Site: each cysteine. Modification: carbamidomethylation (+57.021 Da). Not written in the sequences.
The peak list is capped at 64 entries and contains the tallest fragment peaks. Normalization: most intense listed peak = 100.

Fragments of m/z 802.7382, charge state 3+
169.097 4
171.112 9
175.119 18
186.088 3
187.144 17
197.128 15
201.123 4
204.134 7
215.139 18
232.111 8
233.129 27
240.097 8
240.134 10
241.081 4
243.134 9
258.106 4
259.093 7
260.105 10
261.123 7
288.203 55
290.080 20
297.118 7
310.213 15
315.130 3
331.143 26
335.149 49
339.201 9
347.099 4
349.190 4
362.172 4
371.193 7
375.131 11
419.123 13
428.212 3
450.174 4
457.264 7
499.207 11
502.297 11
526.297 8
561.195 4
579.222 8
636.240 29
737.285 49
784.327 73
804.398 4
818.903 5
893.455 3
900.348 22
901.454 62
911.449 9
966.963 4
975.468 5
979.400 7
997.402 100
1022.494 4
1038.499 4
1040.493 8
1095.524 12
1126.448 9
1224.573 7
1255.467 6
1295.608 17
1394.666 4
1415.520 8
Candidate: LTLEQGQQ(deam)LVAEGHPGANQASTR (confidence 90%); LTLEQGQ(deam)QLVAEGHPGANQASTR (confidence 5%)
The peaks do not settle the modification site.
Molecular formula: C100H164N32O37
Explained intensity: 28%
Backbone bonds with an ion: 13 of 22
Organism: Mus musculus
Matched peaks, taking the likeliest candidate: 175.12 (y1), 187.14 (a2), 197.13 (b2-H2O), 215.14 (b2), 240.10 (int AEG-H2O), 258.11 (int AEG), 297.12 (int EQG-H2O), 310.21 (b3-H2O), 315.13 (int EQG), 371.19 (int LEQ), 428.21 (int LEQG), 457.26 (b4), 804.40 (y8), 818.90 (y16(2+)), 901.45 (y9), 911.45 (y18(2+)), 966.96 (y19-NH3(2+)), 975.47 (y19(2+)), 1022.49 (b20(2+)), 1038.50 (y10), 1095.52 (y11), 1224.57 (y12), 1295.61 (y13), 1394.67 (y14)

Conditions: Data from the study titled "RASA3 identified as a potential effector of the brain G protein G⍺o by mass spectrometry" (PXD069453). The sample analysed here came from Mus musculus. Sample conditions: material: whole brain lysate immunoprecipitate; treatment: anti-Gαo IP, GTPγS; dose: 100 µM nucleotide; extract: gel plug in-gel tryptic digest. The peptides come from proteins digested with trypsin. Acquisition instrument: Q Exactive Plus.